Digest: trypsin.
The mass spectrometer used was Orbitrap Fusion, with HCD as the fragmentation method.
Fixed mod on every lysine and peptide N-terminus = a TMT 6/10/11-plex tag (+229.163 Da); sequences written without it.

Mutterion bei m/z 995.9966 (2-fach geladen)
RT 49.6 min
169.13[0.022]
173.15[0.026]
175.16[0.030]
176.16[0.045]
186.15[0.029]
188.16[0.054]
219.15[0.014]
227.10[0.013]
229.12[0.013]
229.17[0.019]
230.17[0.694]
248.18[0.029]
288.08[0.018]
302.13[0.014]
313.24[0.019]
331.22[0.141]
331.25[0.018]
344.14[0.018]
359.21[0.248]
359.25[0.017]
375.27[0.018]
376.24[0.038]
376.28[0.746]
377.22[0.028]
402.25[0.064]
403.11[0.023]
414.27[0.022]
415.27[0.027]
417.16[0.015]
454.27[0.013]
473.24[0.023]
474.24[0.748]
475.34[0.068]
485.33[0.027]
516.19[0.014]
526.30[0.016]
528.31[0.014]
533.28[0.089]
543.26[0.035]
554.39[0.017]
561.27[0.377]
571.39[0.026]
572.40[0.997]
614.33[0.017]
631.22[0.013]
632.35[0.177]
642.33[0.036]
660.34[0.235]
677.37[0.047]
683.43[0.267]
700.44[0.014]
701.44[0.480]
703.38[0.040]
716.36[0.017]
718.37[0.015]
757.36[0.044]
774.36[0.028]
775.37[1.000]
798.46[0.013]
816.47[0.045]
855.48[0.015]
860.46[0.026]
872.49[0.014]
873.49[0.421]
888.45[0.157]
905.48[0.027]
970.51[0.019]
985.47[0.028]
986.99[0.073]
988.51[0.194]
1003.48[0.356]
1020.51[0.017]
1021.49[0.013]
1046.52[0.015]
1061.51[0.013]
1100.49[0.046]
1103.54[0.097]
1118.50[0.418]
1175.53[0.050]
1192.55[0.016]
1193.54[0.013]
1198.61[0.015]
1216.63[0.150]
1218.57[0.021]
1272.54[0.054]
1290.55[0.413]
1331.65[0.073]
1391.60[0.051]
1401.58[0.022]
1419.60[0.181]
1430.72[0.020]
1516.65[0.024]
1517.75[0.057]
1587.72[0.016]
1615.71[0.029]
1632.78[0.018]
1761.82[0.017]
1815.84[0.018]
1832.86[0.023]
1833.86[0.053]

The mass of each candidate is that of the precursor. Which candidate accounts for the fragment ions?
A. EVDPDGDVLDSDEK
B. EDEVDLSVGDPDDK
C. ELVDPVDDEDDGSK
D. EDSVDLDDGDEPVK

EDSVDLDDGDEPVK, labeled D.

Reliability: 0.99
Peaks accounted for:
376.28  y1
475.34  y2
572.40  y3
701.44  y4
816.47  y5
873.49  y6
988.51  y7
1103.54  y8
1216.63  y9
1331.65  y10
1430.72  y11
1517.75  y12
1632.78  y13
359.21  b1
474.24  b2
561.27  b3
660.34  b4
775.37  b5
888.45  b6
1003.48  b7
1118.50  b8
1175.53  b9
1290.55  b10
1419.60  b11
1516.65  b12
1615.71  b13
359.25  y1-NH3
554.39  y3-H2O
683.43  y4-H2O
798.46  y5-H2O
855.48  y6-H2O
970.51  y7-H2O
1198.61  y9-H2O
543.26  b3-H2O
642.33  b4-H2O
757.36  b5-H2O
985.47  b7-H2O
1100.49  b8-H2O
1272.54  b10-H2O
1401.58  b11-H2O
331.22  a1
533.28  a3
632.35  a4
860.46  a6
1391.60  a11
1587.72  a13
986.99  prec-H2O++
227.10  internal EP
229.12  internal DL
288.08  internal DDG
302.13  internal DSV
344.14  internal DLD
403.11  internal DDGD
417.16  internal DSVD
230.17  intact tag